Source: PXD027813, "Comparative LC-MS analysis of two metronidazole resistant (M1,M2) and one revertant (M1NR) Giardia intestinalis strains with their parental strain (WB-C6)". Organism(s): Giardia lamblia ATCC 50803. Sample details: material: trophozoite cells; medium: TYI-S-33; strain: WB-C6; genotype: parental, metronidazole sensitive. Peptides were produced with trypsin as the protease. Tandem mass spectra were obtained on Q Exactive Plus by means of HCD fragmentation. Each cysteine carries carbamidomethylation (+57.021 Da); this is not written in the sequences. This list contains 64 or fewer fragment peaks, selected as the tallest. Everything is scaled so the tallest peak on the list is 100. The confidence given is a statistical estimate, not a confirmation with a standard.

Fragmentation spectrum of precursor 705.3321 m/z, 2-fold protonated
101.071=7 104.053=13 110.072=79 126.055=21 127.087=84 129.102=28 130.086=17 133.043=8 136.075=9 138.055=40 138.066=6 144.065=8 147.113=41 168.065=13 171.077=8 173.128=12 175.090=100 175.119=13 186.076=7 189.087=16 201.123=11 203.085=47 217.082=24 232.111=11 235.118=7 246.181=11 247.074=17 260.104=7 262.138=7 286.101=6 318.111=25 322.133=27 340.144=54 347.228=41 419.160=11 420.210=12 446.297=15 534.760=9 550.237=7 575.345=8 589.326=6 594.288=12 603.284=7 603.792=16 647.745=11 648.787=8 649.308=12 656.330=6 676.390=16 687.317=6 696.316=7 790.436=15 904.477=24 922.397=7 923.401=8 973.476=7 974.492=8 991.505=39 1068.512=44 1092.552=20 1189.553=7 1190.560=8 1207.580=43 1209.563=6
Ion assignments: {"147.113": "y1 +K", "246.181": "y2 +V", "347.228": "y3 +T", "446.297": "y4 +V", "575.345": "y5 +E", "676.390": "y6 +T", "790.436": "y7 +N", "904.477": "y8 +N", "991.505": "y9 +S", "1092.552": "y10 +T", "1207.580": "y11 +D", "203.085": "b2 +AM", "318.111": "b3 +D", "419.160": "b4 +T", "129.102": "y1-H2O", "130.086": "y1-NH3", "1190.560": "y11-NH3", "175.090": "a2", "171.077": "int TS-H2O", "173.128": "int VT-CO", "189.087": "int TS", "201.123": "int VT", "217.082": "int DT", "247.074": "int MD", "104.053": "Imm-M"}
Plausible peptides: {"AMDTSNNTEVTVK": "99%"}
PTMs: none; Molecular formula: C56H96N16O24S; Monoisotopic mass: 1408.6504 Da; Precursor mass error: -0.5 ppm; Intensity explained: 49%; Bond coverage: 11 of 12; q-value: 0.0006; Protein: Kinase, NEK (GL50803_0011390, A8BH18); Location: 27-39; Cleavage: one end was not made by the enzyme; Order taken from the database: A1-M2